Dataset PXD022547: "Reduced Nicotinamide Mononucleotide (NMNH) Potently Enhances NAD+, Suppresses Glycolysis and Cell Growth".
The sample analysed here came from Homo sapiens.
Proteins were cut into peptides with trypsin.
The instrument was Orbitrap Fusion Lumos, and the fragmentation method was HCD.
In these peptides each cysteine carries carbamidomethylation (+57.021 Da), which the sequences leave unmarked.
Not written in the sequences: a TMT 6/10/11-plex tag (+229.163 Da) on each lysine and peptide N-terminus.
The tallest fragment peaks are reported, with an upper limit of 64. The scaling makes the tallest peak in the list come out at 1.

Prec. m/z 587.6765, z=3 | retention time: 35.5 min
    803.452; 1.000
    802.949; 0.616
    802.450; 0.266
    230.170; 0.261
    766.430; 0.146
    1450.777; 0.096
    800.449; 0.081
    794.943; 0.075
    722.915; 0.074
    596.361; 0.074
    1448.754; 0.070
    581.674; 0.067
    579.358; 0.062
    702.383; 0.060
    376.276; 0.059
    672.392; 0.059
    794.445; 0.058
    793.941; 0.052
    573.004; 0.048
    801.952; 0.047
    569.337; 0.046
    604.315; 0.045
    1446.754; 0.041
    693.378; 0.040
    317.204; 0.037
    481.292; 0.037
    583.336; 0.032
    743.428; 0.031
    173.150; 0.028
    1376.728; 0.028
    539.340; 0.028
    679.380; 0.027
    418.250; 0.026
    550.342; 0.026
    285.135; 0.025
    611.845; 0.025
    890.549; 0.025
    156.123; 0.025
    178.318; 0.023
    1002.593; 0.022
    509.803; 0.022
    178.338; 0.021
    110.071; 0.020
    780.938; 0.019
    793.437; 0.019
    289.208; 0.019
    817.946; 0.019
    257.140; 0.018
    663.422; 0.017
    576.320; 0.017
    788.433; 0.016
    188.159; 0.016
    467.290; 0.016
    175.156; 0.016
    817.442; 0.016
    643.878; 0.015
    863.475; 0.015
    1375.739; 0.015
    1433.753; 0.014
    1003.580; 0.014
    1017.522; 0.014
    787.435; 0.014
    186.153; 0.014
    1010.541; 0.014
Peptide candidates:
1) STGEKGFGYK: confident, 99%
Modifications: only the fixed ones | Monoisotopic mass: 1760.0077 Da | Mass error: -0.0 ppm | Protein: Peptidyl-prolyl cis-trans isomerase A (PPIA, P62937) | Protein positions: 40-49 | Protein's organism: Homo sapiens | Specificity: one end was not made by the enzyme | Stretches of unproven order: none
Assigned peaks: 376.276 -> y1 +K; 539.340 -> y2 +Y; 596.361 -> y3 +G; 743.428 -> y4 +F; 800.449 -> y5 +G; 579.358 -> y6^2 +K; 643.878 -> y7^2 +E; 672.392 -> y8^2 +G; 722.915 -> y9^2 +T; 317.204 -> b1 +S; 418.250 -> b2 +T; 604.315 -> b4 +GE; 481.292 -> b5^2 +K; 509.803 -> b6^2 +G; 583.336 -> b7^2 +F; 611.845 -> b8^2 +G; 693.378 -> b9^2 +Y; 289.208 -> a1; 576.320 -> a4; 581.674 -> prec-H2O^3; 230.170 -> tag ion